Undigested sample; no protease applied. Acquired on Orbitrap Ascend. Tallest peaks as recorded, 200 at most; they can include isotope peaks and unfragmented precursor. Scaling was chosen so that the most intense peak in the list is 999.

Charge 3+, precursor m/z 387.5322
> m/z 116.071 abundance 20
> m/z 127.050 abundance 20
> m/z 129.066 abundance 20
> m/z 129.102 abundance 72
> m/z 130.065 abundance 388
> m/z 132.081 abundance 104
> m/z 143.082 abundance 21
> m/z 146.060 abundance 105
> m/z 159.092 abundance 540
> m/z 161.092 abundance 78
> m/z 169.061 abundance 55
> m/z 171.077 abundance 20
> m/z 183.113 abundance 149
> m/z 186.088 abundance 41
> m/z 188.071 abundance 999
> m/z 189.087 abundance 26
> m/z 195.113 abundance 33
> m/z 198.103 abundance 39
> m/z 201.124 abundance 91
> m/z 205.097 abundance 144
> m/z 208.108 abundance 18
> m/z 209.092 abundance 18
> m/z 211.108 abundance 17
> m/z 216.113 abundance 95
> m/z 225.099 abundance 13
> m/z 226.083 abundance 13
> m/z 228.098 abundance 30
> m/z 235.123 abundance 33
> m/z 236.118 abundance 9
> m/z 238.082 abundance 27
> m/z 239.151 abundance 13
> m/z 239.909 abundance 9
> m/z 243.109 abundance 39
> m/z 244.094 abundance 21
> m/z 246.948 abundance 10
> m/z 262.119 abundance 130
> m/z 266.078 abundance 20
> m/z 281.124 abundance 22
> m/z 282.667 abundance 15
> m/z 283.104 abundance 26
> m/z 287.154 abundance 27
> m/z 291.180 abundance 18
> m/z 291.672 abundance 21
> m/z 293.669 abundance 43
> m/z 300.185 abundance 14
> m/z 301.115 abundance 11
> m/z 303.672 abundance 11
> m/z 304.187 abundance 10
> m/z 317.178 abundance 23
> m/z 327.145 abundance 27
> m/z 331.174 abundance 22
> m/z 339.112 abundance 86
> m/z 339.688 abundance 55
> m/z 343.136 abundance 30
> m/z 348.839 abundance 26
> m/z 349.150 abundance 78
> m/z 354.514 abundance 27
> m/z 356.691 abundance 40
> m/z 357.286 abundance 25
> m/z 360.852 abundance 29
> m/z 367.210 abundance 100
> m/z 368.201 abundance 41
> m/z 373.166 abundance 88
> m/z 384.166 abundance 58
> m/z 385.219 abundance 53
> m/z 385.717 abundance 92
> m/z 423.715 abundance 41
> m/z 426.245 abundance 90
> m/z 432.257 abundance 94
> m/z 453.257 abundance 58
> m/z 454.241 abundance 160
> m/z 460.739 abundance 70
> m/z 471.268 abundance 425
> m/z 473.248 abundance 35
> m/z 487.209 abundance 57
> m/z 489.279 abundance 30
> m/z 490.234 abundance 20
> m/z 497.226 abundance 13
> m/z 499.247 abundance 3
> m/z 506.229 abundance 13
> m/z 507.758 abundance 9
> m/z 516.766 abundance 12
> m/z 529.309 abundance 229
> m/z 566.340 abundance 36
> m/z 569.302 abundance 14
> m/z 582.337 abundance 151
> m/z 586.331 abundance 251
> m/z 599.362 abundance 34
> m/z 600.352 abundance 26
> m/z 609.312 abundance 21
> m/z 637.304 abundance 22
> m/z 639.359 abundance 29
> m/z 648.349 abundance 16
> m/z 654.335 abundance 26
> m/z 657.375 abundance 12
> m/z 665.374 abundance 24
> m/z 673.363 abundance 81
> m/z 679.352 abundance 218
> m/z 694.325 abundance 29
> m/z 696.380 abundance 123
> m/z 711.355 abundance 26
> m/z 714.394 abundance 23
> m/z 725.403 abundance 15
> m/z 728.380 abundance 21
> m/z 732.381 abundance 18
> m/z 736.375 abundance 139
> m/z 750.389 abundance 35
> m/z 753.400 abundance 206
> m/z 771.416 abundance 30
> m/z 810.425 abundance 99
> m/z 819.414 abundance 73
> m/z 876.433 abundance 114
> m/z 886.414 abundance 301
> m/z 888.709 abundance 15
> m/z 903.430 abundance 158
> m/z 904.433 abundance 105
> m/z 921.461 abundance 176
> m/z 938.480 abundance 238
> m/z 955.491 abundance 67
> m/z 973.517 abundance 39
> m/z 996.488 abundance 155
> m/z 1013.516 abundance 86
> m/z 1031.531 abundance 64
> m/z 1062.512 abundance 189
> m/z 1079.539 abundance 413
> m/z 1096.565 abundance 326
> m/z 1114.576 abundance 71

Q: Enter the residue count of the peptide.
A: Residues: 10.

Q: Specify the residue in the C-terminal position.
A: W = tryptophan.

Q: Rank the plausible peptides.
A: EVRSKNGQGW - 0.99

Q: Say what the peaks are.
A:
  159.092 immonium W
  938.480 b9-H2O
  753.400 b7-H2O
  454.241 b4-H2O
  582.337 b5-H2O
  205.097 y1
  262.119 y2
  696.380 b6-H2O
  367.210 b3-H2O
  201.124 a2
  1013.516 y9-H2O
  1031.531 y9
  385.219 b3
  243.109 GQG internal
  771.416 b7
  600.352 b5
  714.394 b6
  291.672 b5-H2O²⁺
  211.108 b2-H2O
  507.758 y9-NH3²⁺

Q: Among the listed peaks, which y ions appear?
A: y1, y2 and y9.